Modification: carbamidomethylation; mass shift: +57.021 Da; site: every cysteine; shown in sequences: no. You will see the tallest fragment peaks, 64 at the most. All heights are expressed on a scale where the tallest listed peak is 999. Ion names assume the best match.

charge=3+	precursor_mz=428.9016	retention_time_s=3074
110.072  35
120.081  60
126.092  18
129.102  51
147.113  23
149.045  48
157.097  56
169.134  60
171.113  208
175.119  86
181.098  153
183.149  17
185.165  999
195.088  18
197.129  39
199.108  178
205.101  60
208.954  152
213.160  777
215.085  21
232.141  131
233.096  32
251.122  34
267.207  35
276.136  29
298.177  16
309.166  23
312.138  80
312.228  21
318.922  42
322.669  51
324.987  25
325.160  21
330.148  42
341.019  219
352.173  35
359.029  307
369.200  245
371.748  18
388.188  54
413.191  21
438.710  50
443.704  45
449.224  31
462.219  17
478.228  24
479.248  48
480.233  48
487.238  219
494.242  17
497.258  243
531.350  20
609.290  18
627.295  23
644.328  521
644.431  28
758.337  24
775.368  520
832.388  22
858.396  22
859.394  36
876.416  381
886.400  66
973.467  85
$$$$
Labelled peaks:
- 175.119: y1
- 232.141: y2
- 369.200: y3
- 497.258: y4
- 644.328: y5
- 322.669: y5(2+)
- 775.368: y6
- 388.188: y6(2+)
- 876.416: y7
- 438.710: y7(2+)
- 973.467: y8
- 487.238: y8(2+)
- 325.160: y8(3+)
- 213.160: b2
- 312.228: b3
- 352.173: y3-NH3
- 479.248: y4-H2O
- 480.233: y4-NH3
- 627.295: y5-NH3
- 758.337: y6-NH3
- 859.394: y7-NH3
- 478.228: y8-H2O(2+)
- 185.165: a2
- 169.134: int. VP-CO
- 171.113: int. PT-CO
- 181.098: int. PT-H2O
- 195.088: int. HG
- 197.129: int. VP
- 199.108: int. PT
- 205.101: int. TM-CO
- 215.085: int. TM-H2O
- 233.096: int. TM
- 276.136: int. FQ
- 298.177: int. VPT
- 312.138: int. PTM-H2O
- 330.148: int. PTM
- 413.191: int. FQH
- 110.072: Imm-H
- 120.081: Imm-F
Best match: VLVPTMFQHGR - 0.99
Elemental formula: C58H93N17O14S | Calculated monoisotopic mass: 1283.6809 Da | Explained intensity: 81% | Bond coverage: 9 of 10 | Source protein: Calpain-6 (CAPN6, Q9Y6Q1) | Taxon: Homo sapiens | Neutral mass: 1283.683 Da

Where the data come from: The sample analysed here came from Homo sapiens. Fragmentation mode: HCD.